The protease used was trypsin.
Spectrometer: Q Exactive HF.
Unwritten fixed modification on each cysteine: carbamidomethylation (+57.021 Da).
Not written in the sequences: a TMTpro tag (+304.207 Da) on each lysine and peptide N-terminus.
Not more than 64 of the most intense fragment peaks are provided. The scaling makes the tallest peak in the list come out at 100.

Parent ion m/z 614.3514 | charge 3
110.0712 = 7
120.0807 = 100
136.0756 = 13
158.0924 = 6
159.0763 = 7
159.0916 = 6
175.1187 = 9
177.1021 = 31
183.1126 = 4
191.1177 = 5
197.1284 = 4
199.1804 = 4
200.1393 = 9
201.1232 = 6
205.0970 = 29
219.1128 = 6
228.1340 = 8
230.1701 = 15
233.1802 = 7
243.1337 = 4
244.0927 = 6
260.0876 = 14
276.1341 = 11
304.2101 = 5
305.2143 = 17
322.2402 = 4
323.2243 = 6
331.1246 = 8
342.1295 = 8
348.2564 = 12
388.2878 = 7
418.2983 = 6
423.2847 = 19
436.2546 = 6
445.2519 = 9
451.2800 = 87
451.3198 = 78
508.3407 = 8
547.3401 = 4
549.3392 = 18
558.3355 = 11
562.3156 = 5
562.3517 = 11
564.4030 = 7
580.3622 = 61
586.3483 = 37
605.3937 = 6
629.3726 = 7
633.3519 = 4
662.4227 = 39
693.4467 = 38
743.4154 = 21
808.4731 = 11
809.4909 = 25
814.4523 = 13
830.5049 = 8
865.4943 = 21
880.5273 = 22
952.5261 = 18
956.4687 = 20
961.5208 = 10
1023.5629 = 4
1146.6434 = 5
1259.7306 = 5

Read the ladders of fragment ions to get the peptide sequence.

The neutral mass of the precursor (m/z 614.3514, 3+) is 1840.032 Da.

For the y series, read from the C-terminus and start from water plus a proton (19.018):
y1 175.1187: +156.1009 = R
y? 445.2519: +270.1332 = maybe N + R; order not shown
y? 558.3355: +113.0836 = L/I
y? 629.3726: +71.0371 = A
y? 743.4154: +114.0428 = N
y? 814.4523: +71.0369 = A
y? 961.5208: +147.0685 = F
Intact peptide (MH+) less the final y ion: 879.52 = residues left unassigned

b series, N-terminal residue first, counted from a proton (1.007):
b1 436.2546: +435.2473 = M with the terminal +304.21
b2 549.3392: +113.0846 = L/I
b3 662.4227: +113.0835 = L/I
b4 809.4909: +147.0682 = F
b5 880.5273: +71.0364 = A

What the steps support is MLLFAFANAL[270.1332]R; they leave the rest open. Leu and Ile weigh the same, so both are written L.

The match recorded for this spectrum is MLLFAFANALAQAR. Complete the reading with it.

AQA weighs 270.133, for the gap of 270.1332.
The whole peptide comes to 1840.035 Da, against 1840.032 measured.

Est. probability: 99%
Peak labels: 175.1187 [y1], 445.2519 [y4], 558.3355 [y5], 629.3726 [y6], 743.4154 [y7], 814.4523 [y8], 961.5208 [y9], 436.2546 [b1], 549.3392 [b2], 662.4227 [b3], 809.4909 [b4], 880.5273 [b5], 158.0924 [y1-NH3], 120.0807 [imm(F)], 305.2143 [cleaved tag]